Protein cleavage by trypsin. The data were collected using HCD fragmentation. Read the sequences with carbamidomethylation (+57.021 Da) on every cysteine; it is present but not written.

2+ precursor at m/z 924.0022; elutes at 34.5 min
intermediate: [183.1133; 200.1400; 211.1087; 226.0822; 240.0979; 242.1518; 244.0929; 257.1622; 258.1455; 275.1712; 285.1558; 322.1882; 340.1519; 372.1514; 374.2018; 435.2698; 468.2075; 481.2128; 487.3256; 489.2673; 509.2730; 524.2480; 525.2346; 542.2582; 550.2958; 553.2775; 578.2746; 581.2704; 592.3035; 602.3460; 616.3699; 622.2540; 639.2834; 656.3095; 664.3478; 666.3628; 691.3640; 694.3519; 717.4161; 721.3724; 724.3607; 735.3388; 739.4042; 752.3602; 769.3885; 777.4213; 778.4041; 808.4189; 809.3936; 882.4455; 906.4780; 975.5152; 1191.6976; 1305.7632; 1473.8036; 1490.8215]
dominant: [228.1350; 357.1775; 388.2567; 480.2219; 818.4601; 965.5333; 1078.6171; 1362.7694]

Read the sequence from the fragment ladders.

Converting the precursor at m/z 924.0022 (2+) to neutral mass gives 1845.990 Da.

y-ion ladder, read starting at the C-terminus, from H2O plus a proton (19.018):
y2 275.1712: +256.1534 = a gap (could be K + Q, in either order)
y3 388.2567: +113.0855 = L/I
y4 487.3256: +99.0689 = V
y5 616.3699: +129.0443 = E
y6 717.4161: +101.0462 = T
y7 818.4601: +101.0440 = T
y8 965.5333: +147.0732 = F
y9 1078.6171: +113.0838 = L/I
y10 1191.6976: +113.0805 = L/I
y12 1362.7694: +171.0718 = a gap (could be G + N, in either order)
y13 1490.8215: +128.0521 = Q
From the last y ion up to MH+: 356.18 = a gap, not read here

The b series is read from the N-terminus and starts from a proton (1.007):
b2 228.1350: +227.1277 = a gap (could be A + R, or L/I + N, or Q + V, in either order)
b3 357.1775: +129.0425 = E
b5 542.2582: +185.0807 = a gap (could be A + N, or G + Q, in either order)
b6 656.3095: +114.0513 = N
b7 769.3885: +113.0790 = L/I

Between the cleavages of b 542.2582 and y 1362.7694, by the precursor mass: 57.02 = G

What the steps support is [227.1277 Da]EQGNLLFTTEVL[256.1534 Da]; they leave the rest open. L is written for L/I.

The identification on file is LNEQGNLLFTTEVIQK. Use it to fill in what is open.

227.1277 = LN (calculated 227.127)
256.1534 = QK (calculated 256.154)
Calculated mass 1845.984 Da; observed 1845.990 Da.

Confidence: 99%
Peak annotations: 200.1400 = a2, 211.1087 = b2-NH3, 226.0822 = int NE-H2O, 228.1350 = b2, 242.1518 = int IQ, 244.0929 = int NE, 257.1622 = y2-H2O, 258.1455 = y2-NH3, 275.1712 = y2, 285.1558 = int GNL, 340.1519 = b3-NH3, 357.1775 = b3, 372.1514 = int NEQ, 388.2567 = y3, 468.2075 = b4-NH3, 487.3256 = y4, 524.2480 = b5-H2O, 525.2346 = b5-NH3, 542.2582 = b5, 616.3699 = y5, 639.2834 = b6-NH3, 656.3095 = b6, 717.4161 = y6, 752.3602 = b7-NH3, 769.3885 = b7, 818.4601 = y7, 965.5333 = y8, 1078.6171 = y9, 1191.6976 = y10, 1362.7694 = y12, 1473.8036 = y13-NH3, 1490.8215 = y13